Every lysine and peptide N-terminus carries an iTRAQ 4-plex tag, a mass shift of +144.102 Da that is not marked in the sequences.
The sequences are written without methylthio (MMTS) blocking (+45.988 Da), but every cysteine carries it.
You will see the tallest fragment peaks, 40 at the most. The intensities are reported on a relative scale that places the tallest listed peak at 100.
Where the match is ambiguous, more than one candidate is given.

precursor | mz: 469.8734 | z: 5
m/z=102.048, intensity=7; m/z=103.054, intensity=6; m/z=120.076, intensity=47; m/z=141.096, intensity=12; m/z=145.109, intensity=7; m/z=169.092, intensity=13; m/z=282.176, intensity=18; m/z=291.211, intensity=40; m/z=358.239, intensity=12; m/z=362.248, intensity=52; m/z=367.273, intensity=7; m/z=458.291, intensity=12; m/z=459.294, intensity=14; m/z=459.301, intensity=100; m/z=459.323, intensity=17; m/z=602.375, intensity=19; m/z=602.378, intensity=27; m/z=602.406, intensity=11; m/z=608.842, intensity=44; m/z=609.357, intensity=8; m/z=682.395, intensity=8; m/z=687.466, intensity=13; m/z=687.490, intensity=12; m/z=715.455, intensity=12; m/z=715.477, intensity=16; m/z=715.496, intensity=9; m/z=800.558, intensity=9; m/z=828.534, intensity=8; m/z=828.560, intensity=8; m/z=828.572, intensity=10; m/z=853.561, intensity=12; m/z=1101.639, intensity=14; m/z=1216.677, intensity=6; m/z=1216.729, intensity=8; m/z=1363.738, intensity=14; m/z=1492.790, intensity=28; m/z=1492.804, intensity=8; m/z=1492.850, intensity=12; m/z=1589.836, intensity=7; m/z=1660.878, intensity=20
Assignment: KANLLSGEDFEPALIPAK - 99%
Molecular formula: C99[13C]9H177N24[15N]3O30
Calculated monoisotopic mass: 2344.3368 Da
Mass error: -2.6 ppm
Share of listed intensity explained: 61%
Order taken from the database: K1-N3, G7-E8
Labelled peaks:
m/z=102.048, intensity=7, ann=n/a; m/z=103.054, intensity=6, ann=n/a; m/z=120.076, intensity=47, ann=n/a; m/z=141.096, intensity=12, ann=n/a; m/z=145.109, intensity=7, ann=whole tag; m/z=169.092, intensity=13, ann=n/a; m/z=282.176, intensity=18, ann=n/a; m/z=291.211, intensity=40, ann=y1; m/z=358.239, intensity=12, ann=b4 2+; m/z=362.248, intensity=52, ann=y2; m/z=367.273, intensity=7, ann=n/a; m/z=458.291, intensity=12, ann=b6 2+; m/z=459.294, intensity=14, ann=n/a; m/z=459.301, intensity=100, ann=y3; m/z=459.323, intensity=17, ann=n/a; m/z=602.375, intensity=19, ann=n/a; m/z=602.378, intensity=27, ann=b3; m/z=602.406, intensity=11, ann=n/a; m/z=608.842, intensity=44, ann=b9 2+; m/z=609.357, intensity=8, ann=n/a; m/z=682.395, intensity=8, ann=n/a; m/z=687.466, intensity=13, ann=n/a; m/z=687.490, intensity=12, ann=n/a; m/z=715.455, intensity=12, ann=n/a; m/z=715.477, intensity=16, ann=b4; m/z=715.496, intensity=9, ann=n/a; m/z=800.558, intensity=9, ann=a5; m/z=828.534, intensity=8, ann=n/a; m/z=828.560, intensity=8, ann=b5; m/z=828.572, intensity=10, ann=n/a; m/z=853.561, intensity=12, ann=y7; m/z=1101.639, intensity=14, ann=b8; m/z=1216.677, intensity=6, ann=b9; m/z=1216.729, intensity=8, ann=n/a; m/z=1363.738, intensity=14, ann=b10; m/z=1492.790, intensity=28, ann=b11; m/z=1492.804, intensity=8, ann=n/a; m/z=1492.850, intensity=12, ann=n/a; m/z=1589.836, intensity=7, ann=b12; m/z=1660.878, intensity=20, ann=b13

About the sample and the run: Taxon: Arabidopsis thaliana. The sample: material: root; fraction: SCX fraction 48. Proteins were subjected to digestion with trypsin. MS used: TripleTOF 5600.